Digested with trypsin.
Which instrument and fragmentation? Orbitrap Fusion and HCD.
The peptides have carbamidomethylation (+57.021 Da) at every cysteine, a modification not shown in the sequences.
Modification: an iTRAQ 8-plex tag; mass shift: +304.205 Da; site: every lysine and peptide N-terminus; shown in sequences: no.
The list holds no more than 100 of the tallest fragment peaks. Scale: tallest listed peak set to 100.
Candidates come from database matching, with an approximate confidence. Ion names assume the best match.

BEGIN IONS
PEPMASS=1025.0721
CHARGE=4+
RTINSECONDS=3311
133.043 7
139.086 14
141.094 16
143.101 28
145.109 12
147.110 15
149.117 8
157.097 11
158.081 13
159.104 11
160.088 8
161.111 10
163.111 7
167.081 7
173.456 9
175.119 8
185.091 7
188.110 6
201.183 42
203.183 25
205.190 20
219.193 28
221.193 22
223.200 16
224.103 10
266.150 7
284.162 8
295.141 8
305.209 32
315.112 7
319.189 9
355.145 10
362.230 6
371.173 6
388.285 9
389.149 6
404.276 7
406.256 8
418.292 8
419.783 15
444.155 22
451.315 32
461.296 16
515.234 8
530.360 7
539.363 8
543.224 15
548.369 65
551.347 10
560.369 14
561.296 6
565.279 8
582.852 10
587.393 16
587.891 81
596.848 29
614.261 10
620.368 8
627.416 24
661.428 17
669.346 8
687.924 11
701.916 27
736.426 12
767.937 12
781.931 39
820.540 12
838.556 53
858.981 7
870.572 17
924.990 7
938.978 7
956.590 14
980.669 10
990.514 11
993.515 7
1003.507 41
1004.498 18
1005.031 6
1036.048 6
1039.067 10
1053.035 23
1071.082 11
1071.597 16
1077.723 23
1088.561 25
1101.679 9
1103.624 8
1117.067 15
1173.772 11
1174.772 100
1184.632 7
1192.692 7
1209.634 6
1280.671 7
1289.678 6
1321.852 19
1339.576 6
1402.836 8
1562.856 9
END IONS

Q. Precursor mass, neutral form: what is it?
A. That works out to 4096.259 Da: (m/z − 1.00728) × 4.

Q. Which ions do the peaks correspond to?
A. 451.315 (y1), 548.369 (y2), 980.669 (y3), 1077.723 (y4), 539.363 (y4²⁺), 1174.772 (y5), 587.891 (y5²⁺), 1321.852 (y6), 661.428 (y6²⁺), 406.256 (b1), 838.556 (b2), 419.783 (b2²⁺), 1192.692 (b5), 596.848 (b5²⁺), 1402.836 (b7), 701.916 (b7²⁺), 1562.856 (b8), 781.931 (b8²⁺), 858.981 (b10²⁺), 938.978 (b11²⁺), 1003.507 (b12²⁺), 1053.035 (b13²⁺), 1088.561 (b14²⁺), 1117.067 (b15²⁺), 530.360 (y2-H2O), 820.540 (b2-H2O), 157.097 (int(PS-CO)), 167.081 (int(PS-H2O)), 185.091 (int(PS)), 266.150 (int(PSV-H2O)), 284.162 (int(PSV)), 315.112 (int(CPG)), 355.145 (int(PPC)), 371.173 (int(CPI)), 389.149 (int(CEV)), 444.155 (int(PGCE)), 543.224 (int(PGCEV)), 565.279 (int(PPCPI)), 614.261 (int(PGCEVA)), 133.043 (Imm-C(cam)), 305.209 (tag ion)

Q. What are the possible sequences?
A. TKPPCPICPGCEVAGPSVFIFPPKPK
Posterior probability: 99%
Could also be: none in contention

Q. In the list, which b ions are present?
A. b1, b2, b5, b7, b8, b10, b11, b12, b13, b14 and b15.